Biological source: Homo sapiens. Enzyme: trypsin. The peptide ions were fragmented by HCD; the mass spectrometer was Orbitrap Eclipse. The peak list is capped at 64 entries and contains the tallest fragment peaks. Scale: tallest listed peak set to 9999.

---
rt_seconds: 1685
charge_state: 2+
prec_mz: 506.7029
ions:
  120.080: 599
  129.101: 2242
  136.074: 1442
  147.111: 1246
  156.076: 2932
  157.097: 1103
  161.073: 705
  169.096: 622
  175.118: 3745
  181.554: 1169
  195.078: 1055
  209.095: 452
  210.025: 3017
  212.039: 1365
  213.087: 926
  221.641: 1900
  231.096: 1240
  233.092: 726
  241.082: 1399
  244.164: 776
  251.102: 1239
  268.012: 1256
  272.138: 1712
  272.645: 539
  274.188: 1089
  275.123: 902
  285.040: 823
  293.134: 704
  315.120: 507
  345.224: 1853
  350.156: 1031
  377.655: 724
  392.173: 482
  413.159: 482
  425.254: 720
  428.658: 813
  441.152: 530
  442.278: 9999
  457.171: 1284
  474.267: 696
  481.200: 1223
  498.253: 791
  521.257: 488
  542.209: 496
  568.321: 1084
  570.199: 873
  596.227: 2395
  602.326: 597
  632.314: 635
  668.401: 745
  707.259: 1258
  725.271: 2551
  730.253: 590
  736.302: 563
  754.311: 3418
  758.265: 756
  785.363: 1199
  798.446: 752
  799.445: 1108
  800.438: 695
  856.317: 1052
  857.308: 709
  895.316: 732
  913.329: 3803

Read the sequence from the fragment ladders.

For precursor m/z 506.7029 and charge 2+: neutral mass 1011.391 Da.

y series (read from the C-terminus; start 19.018, water plus a proton):
y1 156.076: +137.058 = H
y2 293.134: +137.058 = H
y3 350.156: +57.022 = G
y4 481.200: +131.044 = M
y5 596.227: +115.027 = D
y6 725.271: +129.044 = E
y7 856.317: +131.046 = M
y8 913.329: +57.012 = G
Subtract the last y ion from the whole peptide (MH+): 99.07 = V

Assigned peptide VGMEDMGHH, theoretical mass 1011.390 Da.

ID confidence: 99%
Explained peaks:
mz,ion
129.101,a2
156.076,y1
157.097,b2
275.123,y2-H2O
293.134,y2
350.156,y3
428.658,y7^2
441.152,internal DMGH
457.171,y8^2
481.200,y4
596.227,y5
707.259,y6-H2O
725.271,y6
856.317,y7
895.316,y8-H2O
913.329,y8